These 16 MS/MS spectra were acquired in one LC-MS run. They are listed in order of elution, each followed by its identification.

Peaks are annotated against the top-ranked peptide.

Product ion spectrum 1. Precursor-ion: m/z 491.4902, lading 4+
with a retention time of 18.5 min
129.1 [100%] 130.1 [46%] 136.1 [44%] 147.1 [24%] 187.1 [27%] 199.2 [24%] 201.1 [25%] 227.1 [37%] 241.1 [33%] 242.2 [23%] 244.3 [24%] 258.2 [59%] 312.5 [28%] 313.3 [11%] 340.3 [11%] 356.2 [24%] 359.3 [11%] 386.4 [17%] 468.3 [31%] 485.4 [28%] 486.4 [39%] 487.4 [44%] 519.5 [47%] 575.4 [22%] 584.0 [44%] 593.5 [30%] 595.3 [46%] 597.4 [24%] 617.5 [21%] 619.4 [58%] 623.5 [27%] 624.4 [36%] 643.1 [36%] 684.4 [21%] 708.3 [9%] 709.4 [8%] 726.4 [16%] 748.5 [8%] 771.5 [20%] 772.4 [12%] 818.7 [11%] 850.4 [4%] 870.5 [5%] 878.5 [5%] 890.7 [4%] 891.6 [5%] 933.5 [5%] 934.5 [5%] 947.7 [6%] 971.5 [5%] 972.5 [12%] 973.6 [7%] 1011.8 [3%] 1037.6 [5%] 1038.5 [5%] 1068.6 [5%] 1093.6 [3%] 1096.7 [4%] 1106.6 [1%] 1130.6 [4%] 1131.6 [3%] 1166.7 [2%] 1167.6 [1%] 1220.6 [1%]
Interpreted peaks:
147.1  y1
244.3  y2
487.4  y4
624.4  y5
771.5  y6
386.4  y6 2+
934.5  y7
1037.6  y8
519.5  y8 2+
1166.7  y9
584.0  y9 2+
619.4  y10 2+
748.5  y12 2+
468.3  b4
597.4  b5
726.4  b6
129.1  y1-H2O
227.1  y2-NH3
136.1  imm Y
772.4  y6 isotope
1167.6  y9 isotope
Top candidate: KLPEEEAECYFHSRPK 90%
Precursor neutral mass: 1961.932 Da

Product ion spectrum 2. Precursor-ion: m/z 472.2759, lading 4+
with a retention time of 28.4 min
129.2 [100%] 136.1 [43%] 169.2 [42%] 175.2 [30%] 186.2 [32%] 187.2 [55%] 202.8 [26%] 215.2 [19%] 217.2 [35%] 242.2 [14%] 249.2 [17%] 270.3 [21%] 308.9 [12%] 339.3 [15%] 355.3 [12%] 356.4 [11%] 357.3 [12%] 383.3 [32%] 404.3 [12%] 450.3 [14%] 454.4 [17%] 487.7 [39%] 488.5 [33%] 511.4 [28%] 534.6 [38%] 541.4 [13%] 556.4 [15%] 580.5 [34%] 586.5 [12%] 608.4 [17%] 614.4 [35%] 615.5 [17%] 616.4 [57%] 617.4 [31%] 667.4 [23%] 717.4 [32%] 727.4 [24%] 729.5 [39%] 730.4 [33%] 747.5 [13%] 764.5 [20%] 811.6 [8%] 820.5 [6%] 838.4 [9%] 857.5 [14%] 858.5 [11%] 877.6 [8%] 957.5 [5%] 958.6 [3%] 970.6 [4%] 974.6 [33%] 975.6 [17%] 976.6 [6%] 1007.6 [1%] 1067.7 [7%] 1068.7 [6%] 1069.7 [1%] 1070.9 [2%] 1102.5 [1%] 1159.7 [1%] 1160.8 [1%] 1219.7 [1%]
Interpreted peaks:
450.3  y3
764.5  y6
877.6  y7
974.6  y8
487.7  y8 2+
1159.7  y10
580.5  y10 2+
270.3  b2
383.3  b3
454.4  b4
511.4  b5
614.4  b6
727.4  b7
957.5  y8-NH3
242.2  a2
355.3  a3
586.5  a6
129.2  a1 or y1-H2O
615.5  b6 isotope
958.6  y8-NH3 isotope
975.6  y8 isotope
Top candidate: RLIAGCIGKPLGEQFRK 90%
Precursor neutral mass: 1885.074 Da

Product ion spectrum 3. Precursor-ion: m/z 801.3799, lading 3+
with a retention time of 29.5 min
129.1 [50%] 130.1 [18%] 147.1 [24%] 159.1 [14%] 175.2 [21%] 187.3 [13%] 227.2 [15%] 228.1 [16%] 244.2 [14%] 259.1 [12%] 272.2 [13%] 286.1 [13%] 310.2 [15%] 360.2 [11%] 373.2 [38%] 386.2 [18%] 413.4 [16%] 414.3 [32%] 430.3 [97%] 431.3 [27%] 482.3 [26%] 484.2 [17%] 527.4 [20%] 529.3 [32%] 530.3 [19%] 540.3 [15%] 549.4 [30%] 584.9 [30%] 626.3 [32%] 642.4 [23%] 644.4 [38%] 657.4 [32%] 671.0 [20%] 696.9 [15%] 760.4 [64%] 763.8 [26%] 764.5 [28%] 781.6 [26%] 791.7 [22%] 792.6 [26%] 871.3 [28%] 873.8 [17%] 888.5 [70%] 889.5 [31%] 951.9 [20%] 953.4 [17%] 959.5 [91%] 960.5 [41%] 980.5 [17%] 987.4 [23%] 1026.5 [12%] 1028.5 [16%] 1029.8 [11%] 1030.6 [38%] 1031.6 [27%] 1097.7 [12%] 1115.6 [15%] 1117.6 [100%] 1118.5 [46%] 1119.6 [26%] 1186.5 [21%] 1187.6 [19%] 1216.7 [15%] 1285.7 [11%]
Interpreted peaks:
175.2  y1
373.2  y3
187.3  y3 2+
430.3  y4
529.3  y5
657.4  y6
760.4  y7
888.5  y8
959.5  y9
1030.6  y10
1117.6  y11
1216.7  y12
259.1  b2
1028.5  b10
1115.6  b11
1186.5  b12
1285.7  b13
873.8  b18 2+
987.4  b20 2+
626.3  b6-H2O
953.4  b9-H2O
584.9  b12-H2O 2+
644.4  b6 or y13 2+
431.3  y4 isotope
889.5  y8 isotope
960.5  y9 isotope
1031.6  y10 isotope
1118.5  y11 isotope
1187.6  b12 isotope
Top candidate: EEKGAEPETGSAVSAAQCQVGPTR 90%
Precursor neutral mass: 2401.118 Da

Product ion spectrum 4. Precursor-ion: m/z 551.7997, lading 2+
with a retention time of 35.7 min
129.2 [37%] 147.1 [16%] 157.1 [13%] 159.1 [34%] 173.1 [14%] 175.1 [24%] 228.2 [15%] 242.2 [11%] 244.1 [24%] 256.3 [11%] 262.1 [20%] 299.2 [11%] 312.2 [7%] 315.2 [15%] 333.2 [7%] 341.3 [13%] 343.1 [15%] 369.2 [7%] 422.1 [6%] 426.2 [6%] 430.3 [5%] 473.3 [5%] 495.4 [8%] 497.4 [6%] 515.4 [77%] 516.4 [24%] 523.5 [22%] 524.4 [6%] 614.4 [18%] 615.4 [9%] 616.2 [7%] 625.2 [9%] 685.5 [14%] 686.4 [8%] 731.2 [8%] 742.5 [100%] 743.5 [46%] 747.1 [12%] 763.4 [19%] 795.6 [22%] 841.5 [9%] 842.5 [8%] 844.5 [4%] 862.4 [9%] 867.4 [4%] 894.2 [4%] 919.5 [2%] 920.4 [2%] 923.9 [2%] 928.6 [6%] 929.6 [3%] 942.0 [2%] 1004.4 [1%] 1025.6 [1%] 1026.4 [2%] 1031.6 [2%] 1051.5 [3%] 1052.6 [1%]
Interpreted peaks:
515.4  y5
614.4  y6
685.5  y7
742.5  y8
841.5  y9
928.6  y10
1031.6  y11
175.1  b2
262.1  b3
129.2  y1-H2O
497.4  y5-H2O
157.1  b2-H2O
244.1  b3-H2O
343.1  b4-H2O
333.2  a4
147.1  y1 or a2
615.4  y6 isotope
686.4  y7 isotope
743.5  y8 isotope
929.6  y10 isotope
Top candidate: ACSVGAVPGITK 90%
Precursor neutral mass: 1101.585 Da

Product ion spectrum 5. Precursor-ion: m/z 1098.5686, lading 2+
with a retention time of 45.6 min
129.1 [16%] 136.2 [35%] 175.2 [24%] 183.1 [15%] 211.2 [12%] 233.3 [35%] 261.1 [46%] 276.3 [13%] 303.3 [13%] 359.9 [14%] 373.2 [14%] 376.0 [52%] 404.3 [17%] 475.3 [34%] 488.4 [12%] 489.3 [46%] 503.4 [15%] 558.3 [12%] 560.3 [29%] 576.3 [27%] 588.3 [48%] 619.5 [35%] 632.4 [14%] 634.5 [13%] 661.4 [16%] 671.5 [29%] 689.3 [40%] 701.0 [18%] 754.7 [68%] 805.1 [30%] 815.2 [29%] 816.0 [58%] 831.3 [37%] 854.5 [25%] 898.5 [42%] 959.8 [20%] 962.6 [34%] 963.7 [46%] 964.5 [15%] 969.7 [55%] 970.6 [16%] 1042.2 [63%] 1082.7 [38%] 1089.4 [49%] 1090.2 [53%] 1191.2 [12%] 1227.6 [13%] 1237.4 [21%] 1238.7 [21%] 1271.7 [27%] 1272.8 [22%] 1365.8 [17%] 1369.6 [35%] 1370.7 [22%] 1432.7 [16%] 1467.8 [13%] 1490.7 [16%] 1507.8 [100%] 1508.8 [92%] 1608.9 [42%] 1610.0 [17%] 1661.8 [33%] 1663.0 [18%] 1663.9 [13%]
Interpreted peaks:
175.2  y1
276.3  y2
404.3  y3
503.4  y4
632.4  y5
898.5  y7
969.7  y8
1082.7  y9
1507.8  y13
754.7  y13 2+
1608.9  y14
805.1  y14 2+
854.5  y15 2+
1042.2  y18 2+
211.2  b2
489.3  b4
588.3  b5
689.3  b6
1227.6  b11
671.5  b6-H2O
183.1  a2
560.3  a5
661.4  a6
1089.4  precursor-H2O 2+
136.2  imm Y
970.6  y8 isotope
1508.8  y13 isotope
1610.0  y14 isotope
Top candidate: LPYDVTPEQALAHEEVKTR 99%
PTMs: none
Elemental formula: C97H154N26O32
Error: +0.2 ppm
Matched intensity: 52%
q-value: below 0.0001
Precursor neutral mass: 2195.123 Da

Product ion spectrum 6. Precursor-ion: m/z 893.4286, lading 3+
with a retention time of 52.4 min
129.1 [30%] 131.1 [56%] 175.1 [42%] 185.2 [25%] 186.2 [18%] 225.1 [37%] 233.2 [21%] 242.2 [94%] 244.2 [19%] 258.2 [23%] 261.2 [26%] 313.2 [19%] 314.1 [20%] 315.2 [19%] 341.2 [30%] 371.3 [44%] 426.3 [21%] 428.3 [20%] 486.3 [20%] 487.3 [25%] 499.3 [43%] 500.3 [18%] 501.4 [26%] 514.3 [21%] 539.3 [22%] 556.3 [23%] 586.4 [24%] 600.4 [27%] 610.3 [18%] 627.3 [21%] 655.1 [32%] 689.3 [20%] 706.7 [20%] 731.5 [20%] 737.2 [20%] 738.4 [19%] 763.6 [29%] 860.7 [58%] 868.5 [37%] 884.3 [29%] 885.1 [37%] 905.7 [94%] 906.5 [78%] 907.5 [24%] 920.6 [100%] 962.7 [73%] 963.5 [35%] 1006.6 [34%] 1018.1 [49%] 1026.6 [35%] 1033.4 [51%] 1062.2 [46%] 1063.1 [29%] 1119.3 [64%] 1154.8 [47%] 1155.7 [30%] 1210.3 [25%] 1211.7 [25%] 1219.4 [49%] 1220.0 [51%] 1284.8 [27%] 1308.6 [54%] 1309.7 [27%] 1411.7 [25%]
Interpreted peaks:
175.1  y1
499.3  y4
600.4  y5
731.5  y6
1211.7  y10
1308.6  y11
655.1  y11 2+
1411.7  y12
706.7  y12 2+
905.7  y16 2+
962.7  y17 2+
1026.6  y18 2+
1062.2  y19 2+
1119.3  y20 2+
1154.8  y21 2+
1219.4  y22 2+
242.2  b2
371.3  b3
556.3  b5
627.3  b6
868.5  b8
860.7  b16 2+
1210.3  y22-H2O 2+
225.1  b2-NH3
539.3  b5-NH3
610.3  b6-NH3
500.3  y4 isotope
1309.7  y11 isotope
Top candidate: LQEANAQLAEQACPHDVEMTPVQR 90%
Precursor neutral mass: 2677.264 Da

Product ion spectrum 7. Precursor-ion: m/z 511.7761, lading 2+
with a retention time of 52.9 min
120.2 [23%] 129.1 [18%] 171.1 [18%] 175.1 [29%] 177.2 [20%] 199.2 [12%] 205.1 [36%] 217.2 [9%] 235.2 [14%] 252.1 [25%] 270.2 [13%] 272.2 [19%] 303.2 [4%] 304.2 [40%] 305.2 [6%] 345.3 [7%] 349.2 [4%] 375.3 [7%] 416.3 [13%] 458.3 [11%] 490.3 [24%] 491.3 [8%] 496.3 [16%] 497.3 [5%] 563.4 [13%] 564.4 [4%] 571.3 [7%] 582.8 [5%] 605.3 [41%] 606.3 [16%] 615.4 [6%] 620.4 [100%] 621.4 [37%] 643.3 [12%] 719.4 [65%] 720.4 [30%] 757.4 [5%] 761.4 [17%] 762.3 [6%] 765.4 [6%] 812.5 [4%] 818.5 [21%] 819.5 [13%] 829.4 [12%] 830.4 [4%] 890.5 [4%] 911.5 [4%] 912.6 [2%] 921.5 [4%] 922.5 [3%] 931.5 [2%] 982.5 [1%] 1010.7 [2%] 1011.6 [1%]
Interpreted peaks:
175.1  y1
345.3  y3
416.3  y4
563.4  y5
620.4  y6
719.4  y7
818.5  y8
921.5  y9
205.1  b2
304.2  b3
270.2  y2-H2O
177.2  a2
375.3  a4
120.2  imm F
564.4  y5 isotope
621.4  y6 isotope
720.4  y7 isotope
819.5  y8 isotope
922.5  y9 isotope
Top candidate: TCVVGFAGLR 90%
Precursor neutral mass: 1021.538 Da

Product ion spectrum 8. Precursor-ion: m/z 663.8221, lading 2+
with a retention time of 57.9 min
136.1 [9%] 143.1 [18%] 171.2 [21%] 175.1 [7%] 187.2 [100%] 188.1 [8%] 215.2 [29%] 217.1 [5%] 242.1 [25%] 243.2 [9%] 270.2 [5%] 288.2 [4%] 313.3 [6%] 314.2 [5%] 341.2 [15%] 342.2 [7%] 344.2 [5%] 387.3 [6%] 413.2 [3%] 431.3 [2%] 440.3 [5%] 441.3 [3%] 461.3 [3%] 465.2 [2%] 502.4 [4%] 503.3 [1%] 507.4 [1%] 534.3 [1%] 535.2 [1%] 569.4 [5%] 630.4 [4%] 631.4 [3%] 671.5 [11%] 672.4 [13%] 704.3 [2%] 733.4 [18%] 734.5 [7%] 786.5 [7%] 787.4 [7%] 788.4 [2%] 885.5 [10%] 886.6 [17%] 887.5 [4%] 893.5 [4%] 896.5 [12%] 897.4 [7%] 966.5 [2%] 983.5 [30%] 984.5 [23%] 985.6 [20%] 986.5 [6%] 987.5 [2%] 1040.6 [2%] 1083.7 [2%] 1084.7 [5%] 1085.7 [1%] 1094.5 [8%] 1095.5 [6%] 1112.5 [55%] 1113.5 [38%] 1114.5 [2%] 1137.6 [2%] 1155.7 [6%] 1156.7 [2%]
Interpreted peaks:
175.1  y1
288.2  y2
387.3  y3
502.4  y4
630.4  y5
733.4  y6
896.5  y7
983.5  y8
1112.5  y9
215.2  b2
344.2  b3
431.3  b4
270.2  y2-H2O
1094.5  y9-H2O
413.2  b4-H2O
187.2  a2
136.1  imm Y
503.3  y4 isotope
734.5  y6 isotope
897.4  y7 isotope
984.5  y8 isotope
1113.5  y9 isotope
Top candidate: TIESYCQDVLR 90%
Precursor neutral mass: 1325.630 Da

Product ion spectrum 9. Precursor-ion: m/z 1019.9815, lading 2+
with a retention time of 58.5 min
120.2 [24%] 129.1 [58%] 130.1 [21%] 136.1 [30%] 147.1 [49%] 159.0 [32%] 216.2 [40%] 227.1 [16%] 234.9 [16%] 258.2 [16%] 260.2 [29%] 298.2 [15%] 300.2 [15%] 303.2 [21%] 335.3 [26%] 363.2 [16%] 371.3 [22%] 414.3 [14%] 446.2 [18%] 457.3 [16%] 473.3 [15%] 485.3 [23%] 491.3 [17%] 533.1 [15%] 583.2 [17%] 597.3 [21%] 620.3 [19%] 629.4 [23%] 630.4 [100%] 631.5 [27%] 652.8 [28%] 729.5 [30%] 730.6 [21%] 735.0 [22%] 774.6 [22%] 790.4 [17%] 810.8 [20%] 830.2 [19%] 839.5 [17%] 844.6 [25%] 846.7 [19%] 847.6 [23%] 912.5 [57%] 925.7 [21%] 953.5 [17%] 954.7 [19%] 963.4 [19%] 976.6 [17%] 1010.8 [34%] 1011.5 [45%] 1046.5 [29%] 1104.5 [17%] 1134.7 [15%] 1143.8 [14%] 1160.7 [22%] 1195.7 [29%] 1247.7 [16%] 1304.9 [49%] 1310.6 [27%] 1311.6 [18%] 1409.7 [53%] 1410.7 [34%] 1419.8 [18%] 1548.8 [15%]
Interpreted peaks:
147.1  y1
260.2  y2
630.4  y5
729.5  y6
844.6  y7
1160.7  y10
1247.7  y11
1304.9  y12
1419.8  y13
1548.8  y14
912.5  y16 2+
216.2  b2
363.2  b3
491.3  b4
620.3  b5
1195.7  b11
1310.6  b12
1409.7  b13
129.1  y1-H2O
954.7  y8-H2O
473.3  b4-H2O
335.3  a3
1011.5  precursor-H2O 2+
120.2  imm F
159.0  imm W
631.5  y5 isotope
1311.6  b12 isotope
1410.7  b13 isotope
Top candidate: NTFQEDGSGMKDVPSWLK 99%
PTMs: none
Elemental formula: C89H135N23O30S
Error: +0.9 ppm
Matched intensity: 56%
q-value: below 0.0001
Precursor neutral mass: 2037.948 Da

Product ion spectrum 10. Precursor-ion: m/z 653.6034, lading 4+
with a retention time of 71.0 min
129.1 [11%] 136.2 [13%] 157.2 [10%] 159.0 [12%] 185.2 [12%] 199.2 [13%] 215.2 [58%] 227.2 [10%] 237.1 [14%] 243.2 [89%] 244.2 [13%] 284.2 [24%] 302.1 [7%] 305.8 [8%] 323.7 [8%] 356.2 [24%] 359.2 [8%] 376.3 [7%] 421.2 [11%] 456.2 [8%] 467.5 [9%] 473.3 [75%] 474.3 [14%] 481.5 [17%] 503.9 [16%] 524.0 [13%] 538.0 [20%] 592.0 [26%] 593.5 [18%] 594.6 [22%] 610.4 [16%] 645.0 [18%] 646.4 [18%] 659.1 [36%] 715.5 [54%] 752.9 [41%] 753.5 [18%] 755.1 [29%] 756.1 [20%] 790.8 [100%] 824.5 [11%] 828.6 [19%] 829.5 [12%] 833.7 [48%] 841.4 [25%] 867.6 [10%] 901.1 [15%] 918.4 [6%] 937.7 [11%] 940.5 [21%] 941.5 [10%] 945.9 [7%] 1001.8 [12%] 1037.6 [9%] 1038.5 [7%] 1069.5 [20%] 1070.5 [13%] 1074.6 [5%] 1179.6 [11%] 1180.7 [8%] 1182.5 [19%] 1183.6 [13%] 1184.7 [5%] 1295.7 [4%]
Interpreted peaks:
376.3  y3
473.3  y4
237.1  y4 2+
610.4  y5
305.8  y5 2+
841.4  y7
421.2  y7 2+
940.5  y8
1069.5  y9
1182.5  y10
592.0  y10 2+
1295.7  y11
901.1  y16 2+
752.9  y19 3+
790.8  y20 3+
833.7  y21 3+
243.2  b2
356.2  b3
1179.6  b10
659.1  b11 2+
715.5  b12 2+
937.7  b16 2+
1001.8  b17 2+
157.2  y1-H2O
359.2  y3-NH3
456.2  y4-NH3
215.2  a2
159.0  imm W
474.3  y4 isotope
941.5  y8 isotope
1070.5  y9 isotope
1180.7  b10 isotope
1183.6  y10 isotope
Top candidate: IEILWRPLTGHLLEVCQHPNSR 90%
Precursor neutral mass: 2610.384 Da

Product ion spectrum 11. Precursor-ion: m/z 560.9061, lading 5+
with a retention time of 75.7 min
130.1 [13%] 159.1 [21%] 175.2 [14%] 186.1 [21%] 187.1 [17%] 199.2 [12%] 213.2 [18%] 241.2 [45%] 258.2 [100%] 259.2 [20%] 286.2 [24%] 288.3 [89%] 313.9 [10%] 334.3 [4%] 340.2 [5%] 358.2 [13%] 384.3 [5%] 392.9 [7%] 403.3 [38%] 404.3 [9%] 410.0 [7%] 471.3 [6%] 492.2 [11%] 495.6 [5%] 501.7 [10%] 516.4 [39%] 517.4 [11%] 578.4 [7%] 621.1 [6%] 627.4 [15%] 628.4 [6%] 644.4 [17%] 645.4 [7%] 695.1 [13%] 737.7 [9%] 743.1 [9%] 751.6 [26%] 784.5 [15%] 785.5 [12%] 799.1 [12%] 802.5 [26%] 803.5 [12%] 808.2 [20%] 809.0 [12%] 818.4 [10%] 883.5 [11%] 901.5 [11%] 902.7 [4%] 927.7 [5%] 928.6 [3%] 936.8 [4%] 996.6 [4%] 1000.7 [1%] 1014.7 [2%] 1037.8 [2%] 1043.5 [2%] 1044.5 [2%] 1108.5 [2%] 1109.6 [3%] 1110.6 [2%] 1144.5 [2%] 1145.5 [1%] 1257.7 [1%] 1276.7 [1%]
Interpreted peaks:
175.2  y1
288.3  y2
403.3  y3
516.4  y4
644.4  y5
802.5  y7
901.5  y8
1014.7  y9
286.2  b2
627.4  y5-NH3
784.5  y7-H2O
883.5  y8-H2O
996.6  y9-H2O
258.2  a2
159.1  imm W
404.3  y3 isotope
517.4  y4 isotope
628.4  y5-NH3 isotope
645.4  y5 isotope
803.5  y7 isotope
902.7  y8 isotope
Top candidate: WVPEITHHCPKTPFLLVGTQIDLR 90%
Precursor neutral mass: 2799.494 Da

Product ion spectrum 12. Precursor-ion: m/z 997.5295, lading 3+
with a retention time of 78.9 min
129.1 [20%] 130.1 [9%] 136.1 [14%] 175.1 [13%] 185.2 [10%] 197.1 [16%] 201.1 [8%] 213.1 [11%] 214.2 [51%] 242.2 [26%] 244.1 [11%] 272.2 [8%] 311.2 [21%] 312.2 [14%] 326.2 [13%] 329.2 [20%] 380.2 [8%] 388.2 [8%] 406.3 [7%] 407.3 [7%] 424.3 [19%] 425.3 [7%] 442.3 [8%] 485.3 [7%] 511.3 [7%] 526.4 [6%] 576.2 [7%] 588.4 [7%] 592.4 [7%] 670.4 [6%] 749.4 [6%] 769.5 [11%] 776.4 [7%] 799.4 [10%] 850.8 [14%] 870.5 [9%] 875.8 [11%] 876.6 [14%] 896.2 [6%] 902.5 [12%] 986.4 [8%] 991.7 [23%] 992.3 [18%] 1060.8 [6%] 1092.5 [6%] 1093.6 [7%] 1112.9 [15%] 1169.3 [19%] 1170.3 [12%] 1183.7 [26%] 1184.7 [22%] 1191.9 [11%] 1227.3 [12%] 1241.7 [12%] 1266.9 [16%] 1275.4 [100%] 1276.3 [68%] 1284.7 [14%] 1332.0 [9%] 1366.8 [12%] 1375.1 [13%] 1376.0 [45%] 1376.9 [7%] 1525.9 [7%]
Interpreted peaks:
388.2  y3
588.4  y5
902.5  y8
1183.7  y11
592.4  y11 2+
1284.7  y12
1525.9  y14
875.8  y16 2+
670.4  y18 3+
1112.9  y20 2+
1169.3  y21 2+
1275.4  y23 2+
850.8  y23 3+
1332.0  y24 2+
1375.1  y25 2+
242.2  b2
329.2  b3
129.1  y1-H2O
311.2  b3-H2O
424.3  b4-H2O
749.4  b7-H2O
1093.6  b10-H2O
214.2  a2
511.3  a5
991.7  precursor-H2O 3+
1184.7  y11 isotope
Top candidate: QISLPDLSQEEPQLKTPALANEEALQK 99%
PTMs: none
Elemental formula: C130H216N34O46
Error: +2.0 ppm
Matched intensity: 51%
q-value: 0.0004
Precursor neutral mass: 2989.567 Da

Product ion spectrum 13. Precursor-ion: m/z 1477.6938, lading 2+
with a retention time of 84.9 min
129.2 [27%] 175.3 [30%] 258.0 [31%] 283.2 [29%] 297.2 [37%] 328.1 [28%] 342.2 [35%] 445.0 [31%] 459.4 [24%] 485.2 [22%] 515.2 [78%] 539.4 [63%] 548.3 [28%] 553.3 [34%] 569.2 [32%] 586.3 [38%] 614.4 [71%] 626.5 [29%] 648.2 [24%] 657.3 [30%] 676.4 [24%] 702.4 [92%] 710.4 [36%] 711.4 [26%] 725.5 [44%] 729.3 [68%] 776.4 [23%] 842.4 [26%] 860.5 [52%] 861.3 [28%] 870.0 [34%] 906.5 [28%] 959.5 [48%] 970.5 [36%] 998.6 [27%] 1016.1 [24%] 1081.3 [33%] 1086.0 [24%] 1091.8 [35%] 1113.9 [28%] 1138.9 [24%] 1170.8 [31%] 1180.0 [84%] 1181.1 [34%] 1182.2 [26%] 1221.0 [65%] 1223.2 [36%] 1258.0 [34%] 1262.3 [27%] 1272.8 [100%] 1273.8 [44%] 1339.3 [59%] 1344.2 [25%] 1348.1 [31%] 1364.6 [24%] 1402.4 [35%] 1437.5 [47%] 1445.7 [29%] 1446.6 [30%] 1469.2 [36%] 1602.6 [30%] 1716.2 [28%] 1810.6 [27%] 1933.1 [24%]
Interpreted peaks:
175.3  y1
539.4  y5
702.4  y6
998.6  y18 2+
1221.0  y22 2+
1348.1  y25 2+
515.2  b6
614.4  b7
729.3  b8
860.5  b9
959.5  b10
328.1  y3-NH3
842.4  b9-H2O
586.3  a7
1113.9  y20 2+ or b12
861.3  b9 isotope
Top candidate: SGDAAIVDMVPGKPM[+15.9949]CVESFSDYPPLGR 85%; none of these 15%
Precursor neutral mass: 2953.373 Da

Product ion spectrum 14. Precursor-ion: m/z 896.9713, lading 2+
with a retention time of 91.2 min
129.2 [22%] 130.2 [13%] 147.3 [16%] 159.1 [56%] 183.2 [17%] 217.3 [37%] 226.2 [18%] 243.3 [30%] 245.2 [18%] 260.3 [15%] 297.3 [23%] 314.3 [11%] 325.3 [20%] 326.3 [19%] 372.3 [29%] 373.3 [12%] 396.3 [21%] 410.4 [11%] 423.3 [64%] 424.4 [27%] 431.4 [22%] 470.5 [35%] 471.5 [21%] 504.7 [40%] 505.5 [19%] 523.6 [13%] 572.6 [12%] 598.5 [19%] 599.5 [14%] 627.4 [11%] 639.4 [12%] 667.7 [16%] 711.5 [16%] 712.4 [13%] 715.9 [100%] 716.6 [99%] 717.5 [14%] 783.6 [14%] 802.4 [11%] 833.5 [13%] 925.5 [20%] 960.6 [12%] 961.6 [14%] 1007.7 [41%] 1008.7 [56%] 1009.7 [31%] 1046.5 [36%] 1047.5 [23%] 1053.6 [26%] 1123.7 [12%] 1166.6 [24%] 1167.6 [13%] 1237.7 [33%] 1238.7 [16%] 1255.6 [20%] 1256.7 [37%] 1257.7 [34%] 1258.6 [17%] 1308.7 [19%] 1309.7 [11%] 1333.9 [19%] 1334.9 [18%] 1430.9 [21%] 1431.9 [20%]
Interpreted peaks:
147.3  y1
925.5  y9
1053.6  y10
1166.6  y11
1237.7  y12
1308.7  y13
243.3  b2
372.3  b3
627.4  b6
129.2  y1-H2O
226.2  b2-NH3
1255.6  b12-NH3
711.5  y7 or y14 2+
1167.6  y11 isotope
1238.7  y12 isotope
1309.7  y13 isotope
Top candidate: LEELAALQTLCSSSISK 90%
Precursor neutral mass: 1791.928 Da

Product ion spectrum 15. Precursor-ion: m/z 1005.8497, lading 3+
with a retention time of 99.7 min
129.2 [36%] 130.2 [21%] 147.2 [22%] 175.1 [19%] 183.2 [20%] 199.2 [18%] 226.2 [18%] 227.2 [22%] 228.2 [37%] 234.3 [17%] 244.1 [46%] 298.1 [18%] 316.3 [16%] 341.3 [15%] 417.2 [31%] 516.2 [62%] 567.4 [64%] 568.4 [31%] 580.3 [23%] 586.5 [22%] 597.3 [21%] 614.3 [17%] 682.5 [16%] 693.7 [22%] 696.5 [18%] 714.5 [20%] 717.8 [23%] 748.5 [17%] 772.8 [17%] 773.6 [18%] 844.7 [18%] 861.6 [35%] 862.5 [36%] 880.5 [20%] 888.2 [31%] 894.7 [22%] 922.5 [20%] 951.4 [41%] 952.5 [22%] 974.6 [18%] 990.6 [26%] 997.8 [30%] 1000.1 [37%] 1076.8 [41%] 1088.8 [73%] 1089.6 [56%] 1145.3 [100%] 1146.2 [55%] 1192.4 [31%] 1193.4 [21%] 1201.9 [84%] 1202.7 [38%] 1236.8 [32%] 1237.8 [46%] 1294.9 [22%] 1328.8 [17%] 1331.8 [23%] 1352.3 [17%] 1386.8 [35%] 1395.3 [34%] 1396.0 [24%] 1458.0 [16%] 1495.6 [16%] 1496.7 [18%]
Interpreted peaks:
147.2  y1
234.3  y2
175.1  y3 2+
1386.8  y11
772.8  y13 2+
1088.8  y18 2+
1145.3  y19 2+
1201.9  y20 2+
228.2  b2
614.3  b6
129.2  y1-H2O
298.1  b3-NH3
597.3  b6-NH3
1000.1  precursor-H2O 3+
Top candidate: LNSNNALIEFLLEGTPEIREHYLDSK 90%
PTMs: none
Elemental formula: C134H211N35O44
Error: -2.5 ppm
Matched intensity: 28%
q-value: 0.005
Precursor neutral mass: 3014.527 Da

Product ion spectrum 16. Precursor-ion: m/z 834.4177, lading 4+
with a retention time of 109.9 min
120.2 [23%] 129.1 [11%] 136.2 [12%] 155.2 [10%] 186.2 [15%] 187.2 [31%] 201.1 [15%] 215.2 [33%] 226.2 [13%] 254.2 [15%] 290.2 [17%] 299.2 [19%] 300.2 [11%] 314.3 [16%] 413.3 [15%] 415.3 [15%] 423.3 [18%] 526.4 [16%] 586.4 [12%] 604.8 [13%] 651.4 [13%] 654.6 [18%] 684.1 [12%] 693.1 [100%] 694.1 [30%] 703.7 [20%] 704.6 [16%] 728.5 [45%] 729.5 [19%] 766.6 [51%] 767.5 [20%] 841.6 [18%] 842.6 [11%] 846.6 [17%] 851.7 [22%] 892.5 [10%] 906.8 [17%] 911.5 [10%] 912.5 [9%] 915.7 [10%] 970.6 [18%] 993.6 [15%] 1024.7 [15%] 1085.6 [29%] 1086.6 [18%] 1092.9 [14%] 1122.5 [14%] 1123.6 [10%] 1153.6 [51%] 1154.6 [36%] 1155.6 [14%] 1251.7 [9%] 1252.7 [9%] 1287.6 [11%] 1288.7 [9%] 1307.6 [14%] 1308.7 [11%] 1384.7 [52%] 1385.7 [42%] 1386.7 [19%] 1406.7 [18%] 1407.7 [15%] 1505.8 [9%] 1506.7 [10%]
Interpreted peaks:
413.3  y3
526.4  y4
728.5  y6
841.6  y7
970.6  y8
1085.6  y9
1287.6  y11
1384.7  y12
693.1  y12 2+
766.6  y13 2+
851.7  y15 2+
915.7  y16 2+
892.5  y24 3+
290.2  b3
911.5  b8
1153.6  b10
1307.6  b12
654.6  b12 2+
1406.7  b13
1505.8  b14
1024.7  b9 or b19 2+
120.2  imm F
729.5  y6 isotope
842.6  y7 isotope
1086.6  y9 isotope
1154.6  b10 isotope
1288.7  y11 isotope
1308.7  b12 isotope
1385.7  y12 isotope
1407.7  b13 isotope
1506.7  b14 isotope
Top candidate: TGMLEELHLEPGVVQGLFPCVDELSDIHTR 90%
Precursor neutral mass: 3333.642 Da

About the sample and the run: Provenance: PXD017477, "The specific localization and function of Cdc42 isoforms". This sample is of Homo sapiens origin. GFP-Trap pull-down from transfected HEK cell lysates, on-bead trypsin/LysC digestion, C18 StageTip desalting; nanoLC C18 50 cm, 100 min gradient, Orbitrap Fusion with HCD and ion-trap MS/MS; Sequest HT/Proteome Discoverer search results (.msf). Sample details: strain: HEK; material: cell lysate; extract: GFP-Trap immunoprecipitation, on-bead trypsin/LysC digest; time: 2 days after transfection. Peptides were generated by digestion with trypsin. Instrument: Orbitrap Fusion, HCD. Fragment tolerance: 0.5 m/z.